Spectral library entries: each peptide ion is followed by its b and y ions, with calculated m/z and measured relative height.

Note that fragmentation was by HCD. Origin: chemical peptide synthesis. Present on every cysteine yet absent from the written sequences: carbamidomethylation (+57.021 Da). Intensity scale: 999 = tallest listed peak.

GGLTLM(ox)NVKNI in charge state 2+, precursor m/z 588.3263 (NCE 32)
- 115.050 -- 50 <b2>
- 132.102 -- 210 <y1>
- 228.134 -- 569 <b3>
- 246.145 -- 500 <y2>
- 329.182 -- 709 <b4>
- 367.697 -- 50 <y6(2+)>
- 374.240 -- 999 <y3>
- 442.266 -- 80 <b5>
- 465.758 -- 60 <b9(2+)>
- 473.308 -- 150 <y4>
- 522.779 -- 70 <b10(2+)>
- 587.351 -- 260 <y5>
- 589.301 -- 70 <b6>
- 734.387 -- 669 <y6>
- 802.413 -- 250 <b8>
- 847.471 -- 470 <y7>
- 930.508 -- 100 <b9>
- 948.518 -- 430 <y8>
- 1044.551 -- 120 <b10>

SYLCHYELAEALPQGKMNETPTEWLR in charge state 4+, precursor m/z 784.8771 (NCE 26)
- 175.119 -- 91 <y1>
- 251.103 -- 30 <b2>
- 288.203 -- 30 <y2>
- 401.216 -- 141 <y6(2+)>
- 451.740 -- 30 <y7(2+)>
- 474.282 -- 61 <y3>
- 533.737 -- 61 <b8(2+)>
- 562.947 -- 161 <y14(3+)>
- 569.255 -- 101 <b9(2+)>
- 603.325 -- 20 <y4>
- 624.321 -- 30 <y16(3+)>
- 633.777 -- 212 <b10(2+)>
- 661.276 -- 61 <b5>
- 669.295 -- 212 <b11(2+)>
- 702.851 -- 20 <y11(2+)>
- 704.373 -- 101 <y5>
- 725.837 -- 20 <b12(2+)>
- 731.361 -- 81 <y12(2+)>
- 795.391 -- 61 <y13(2+)>
- 801.425 -- 454 <y6>
- 824.340 -- 20 <b6>
- 843.917 -- 999 <y14(2+)>
- 888.409 -- 50 <b23(3+)>
- 900.459 -- 101 <y15(2+)>
- 902.473 -- 91 <y7>
- 935.978 -- 61 <y16(2+)>
- 953.382 -- 121 <b7>
- 1000.499 -- 50 <y17(2+)>
- 1031.516 -- 50 <y8>
- 1036.017 -- 30 <y18(2+)>
- 1066.466 -- 111 <b8>
- 1137.503 -- 111 <b9>
- 1145.559 -- 50 <y9>
- 1168.538 -- 20 <b20(2+)>
- 1266.546 -- 91 <b10>
- 1276.599 -- 50 <y10>
- 1337.583 -- 192 <b11>
- 1450.667 -- 61 <b12>
- 1461.715 -- 20 <y12>

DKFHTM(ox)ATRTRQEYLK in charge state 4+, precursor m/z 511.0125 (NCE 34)
- 147.113 -- 620 <y1>
- 244.129 -- 413 <b2>
- 260.197 -- 69 <y2>
- 391.198 -- 258 <b3>
- 422.570 -- 34 <y10(3+)>
- 423.260 -- 52 <y3>
- 469.259 -- 69 <y7(2+)>
- 471.582 -- 34 <y11(3+)>
- 505.265 -- 362 <y12(3+)>
- 528.257 -- 86 <b4>
- 540.263 -- 207 <b13(3+)>
- 550.951 -- 999 <y13(3+)>
- 594.618 -- 362 <b14(3+)>
- 599.974 -- 999 <y14(3+)>
- 632.312 -- 155 <b15(3+)>
- 633.352 -- 121 <y10(2+)>
- 642.672 -- 52 <y15(3+)>
- 706.869 -- 138 <y11(2+)>
- 757.393 -- 448 <y12(2+)>
- 825.923 -- 69 <y13(2+)>
- 891.423 -- 103 <b14(2+)>

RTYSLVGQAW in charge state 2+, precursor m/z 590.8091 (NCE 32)
- 205.097 -- 999 <y1>
- 258.156 -- 20 <b2>
- 276.134 -- 689 <y2>
- 311.171 -- 20 <b5(2+)>
- 360.706 -- 100 <b6(2+)>
- 389.216 -- 70 <b7(2+)>
- 404.193 -- 10 <y3>
- 421.219 -- 40 <b3>
- 453.246 -- 20 <b8(2+)>
- 461.214 -- 20 <y4>
- 488.764 -- 110 <b9(2+)>
- 508.251 -- 100 <b4>
- 560.283 -- 20 <y5>
- 621.336 -- 829 <b5>
- 720.404 -- 939 <b6>
- 760.399 -- 20 <y7>
- 777.425 -- 360 <b7>
- 905.484 -- 959 <b8>
- 976.521 -- 669 <b9>

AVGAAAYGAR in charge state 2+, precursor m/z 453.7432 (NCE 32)
- 171.113 -- 250 <b2>
- 175.119 -- 90 <y1>
- 228.134 -- 220 <b3>
- 299.171 -- 40 <b4>
- 303.178 -- 70 <y3>
- 370.208 -- 10 <b5>
- 466.241 -- 150 <y4>
- 537.278 -- 210 <y5>
- 608.315 -- 300 <y6>
- 679.352 -- 80 <y7>
- 736.374 -- 999 <y8>

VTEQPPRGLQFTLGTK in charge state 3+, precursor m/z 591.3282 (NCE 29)
- 147.113 -- 60 <y1>
- 201.123 -- 190 <b2>
- 248.160 -- 40 <y2>
- 305.182 -- 90 <y3>
- 418.266 -- 40 <y4>
- 458.225 -- 30 <b4>
- 519.314 -- 30 <y5>
- 609.354 -- 80 <y11(2+)>
- 657.880 -- 999 <y12(2+)>
- 666.382 -- 40 <y6>
- 721.909 -- 290 <y13(2+)>
- 786.431 -- 699 <y14(2+)>
- 794.441 -- 30 <y7>
- 836.954 -- 689 <y15(2+)>

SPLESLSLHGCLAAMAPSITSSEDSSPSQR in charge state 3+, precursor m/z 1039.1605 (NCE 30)
- 175.119 -- 70 <y1>
- 185.092 -- 280 <b2>
- 298.176 -- 260 <b3>
- 427.219 -- 80 <b4>
- 487.262 -- 609 <y4>
- 574.294 -- 200 <y5>
- 591.285 -- 260 <b11(2+)>
- 647.827 -- 280 <b12(2+)>
- 661.326 -- 659 <y6>
- 683.345 -- 500 <b13(2+)>
- 718.864 -- 659 <b14(2+)>
- 739.342 -- 519 <y14(2+)>
- 774.860 -- 160 <y15(2+)>
- 776.353 -- 400 <y7>
- 905.396 -- 300 <y8>
- 964.510 -- 160 <b9>
- 992.428 -- 440 <y9>
- 1021.531 -- 70 <b10>
- 1079.460 -- 679 <y10>
- 1180.508 -- 989 <y11>
- 1293.592 -- 150 <y12>
- 1365.683 -- 190 <b13>
- 1380.624 -- 200 <y13>
- 1436.720 -- 220 <b14>
- 1477.677 -- 999 <y14>
- 1548.714 -- 80 <y15>
- 1567.761 -- 170 <b15>
- 1638.798 -- 270 <b16>